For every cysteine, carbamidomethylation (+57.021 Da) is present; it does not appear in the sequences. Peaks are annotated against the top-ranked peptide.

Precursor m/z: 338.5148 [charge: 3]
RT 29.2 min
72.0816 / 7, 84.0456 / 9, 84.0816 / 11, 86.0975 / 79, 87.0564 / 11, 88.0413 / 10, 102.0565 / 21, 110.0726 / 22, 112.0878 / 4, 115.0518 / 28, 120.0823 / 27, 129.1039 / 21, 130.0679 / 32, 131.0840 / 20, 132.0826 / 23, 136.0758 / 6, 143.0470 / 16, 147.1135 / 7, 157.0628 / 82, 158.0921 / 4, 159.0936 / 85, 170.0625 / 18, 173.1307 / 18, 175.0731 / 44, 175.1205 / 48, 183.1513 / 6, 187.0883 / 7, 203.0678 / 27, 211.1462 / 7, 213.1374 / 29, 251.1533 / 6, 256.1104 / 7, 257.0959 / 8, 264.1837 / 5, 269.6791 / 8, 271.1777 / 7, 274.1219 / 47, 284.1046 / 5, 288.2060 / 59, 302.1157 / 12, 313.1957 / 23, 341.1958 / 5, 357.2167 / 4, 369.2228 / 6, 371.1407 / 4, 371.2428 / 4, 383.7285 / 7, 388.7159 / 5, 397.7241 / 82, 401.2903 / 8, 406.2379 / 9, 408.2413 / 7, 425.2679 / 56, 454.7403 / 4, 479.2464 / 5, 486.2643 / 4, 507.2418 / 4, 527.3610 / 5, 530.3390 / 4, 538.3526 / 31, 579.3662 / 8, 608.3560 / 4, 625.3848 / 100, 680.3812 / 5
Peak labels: 175.1205 is y1 +R, 288.2060 is y2 +L, 425.2679 is y3 +H, 213.1374 is y3 2+, 538.3526 is y4 +I, 269.6791 is y4 2+, 625.3848 is y5 +S, 313.1957 is y5 2+, 406.2379 is y6 2+ +W, 203.0678 is b2 +SD, 158.0921 is y1-NH3, 271.1777 is y2-NH3, 408.2413 is y3-NH3, 608.3560 is y5-NH3, 397.7241 is y6-NH3 2+, 454.7403 is y7-H2O 2+, 371.1407 is b3-H2O, 175.0731 is a2, 251.1533 is int. IH, 256.1104 is int. WS-H2O, 274.1219 is int. WS, 302.1157 is int. DW, 86.0975 is immonium L/I, 88.0413 is immonium D, 110.0726 is immonium H, 112.0878 is immonium R-NH3, 159.0936 is immonium W
Candidates, best first: {"SDWSIHLR": "99%"}
Modified residues: none; Formula: C45H68N14O13; Theoretical neutral mass: 1012.5090 Da; Mass error: +13.3 ppm; Explained intensity: 64%; From protein: Neutral alpha-glucosidase AB (GANAB, Q14697); Precursor neutral mass: 1012.523 Da; Peptide ends: one end was not made by the enzyme; Residues the ladder does not order: S1-D2

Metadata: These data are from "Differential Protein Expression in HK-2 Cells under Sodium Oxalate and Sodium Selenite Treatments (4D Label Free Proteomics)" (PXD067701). Taxonomy: Homo sapiens. The sample: strain: HK-2; material: cells; treatment: sodium oxalate. Protease for the digest: trypsin. Run on Q Exactive, fragmented with HCD.